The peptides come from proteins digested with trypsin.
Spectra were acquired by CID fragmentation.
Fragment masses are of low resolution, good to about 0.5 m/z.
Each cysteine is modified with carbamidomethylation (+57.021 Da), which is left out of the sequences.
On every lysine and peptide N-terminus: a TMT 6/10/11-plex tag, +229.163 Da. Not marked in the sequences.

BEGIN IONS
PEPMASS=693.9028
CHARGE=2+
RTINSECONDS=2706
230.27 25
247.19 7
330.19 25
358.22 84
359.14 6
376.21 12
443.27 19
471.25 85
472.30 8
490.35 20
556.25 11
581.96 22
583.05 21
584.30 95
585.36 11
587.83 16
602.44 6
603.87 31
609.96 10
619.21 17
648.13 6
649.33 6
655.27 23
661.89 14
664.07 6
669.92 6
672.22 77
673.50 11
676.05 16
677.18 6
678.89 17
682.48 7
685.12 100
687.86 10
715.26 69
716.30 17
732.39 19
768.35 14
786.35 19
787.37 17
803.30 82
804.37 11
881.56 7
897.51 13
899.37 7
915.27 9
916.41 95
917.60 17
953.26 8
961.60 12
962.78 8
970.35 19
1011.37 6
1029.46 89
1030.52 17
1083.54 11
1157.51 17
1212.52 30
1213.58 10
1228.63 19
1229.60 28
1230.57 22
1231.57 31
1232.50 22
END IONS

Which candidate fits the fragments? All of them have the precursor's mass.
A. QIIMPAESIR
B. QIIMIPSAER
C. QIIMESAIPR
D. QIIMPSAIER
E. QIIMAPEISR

D fits best. For the b and y ions, the match counts are 9 for A, 10 for B, 9 for C, 12 for D and 10 for E.

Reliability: firm, 99%
Peak assignments: 330.19 (a1), 358.22 (b1), 359.14 (b1 M+1), 443.27 (a2), 471.25 (b2), 472.30 (b2 M+1), 556.25 (a3), 584.30 (b3), 585.36 (b3 M+1), 655.27 (y6-NH3), 672.22 (y6), 685.12 (parent-H2O^2+), 715.26 (b4), 716.30 (b4 M+1), 803.30 (y7), 804.37 (y7 M+1), 881.56 (b6-H2O), 916.41 (y8), 917.60 (y8 M+1), 970.35 (b7), 1011.37 (y9-H2O), 1029.46 (y9), 1030.52 (y9 M+1), 1083.54 (b8), 1212.52 (b9), 1213.58 (b9 M+1)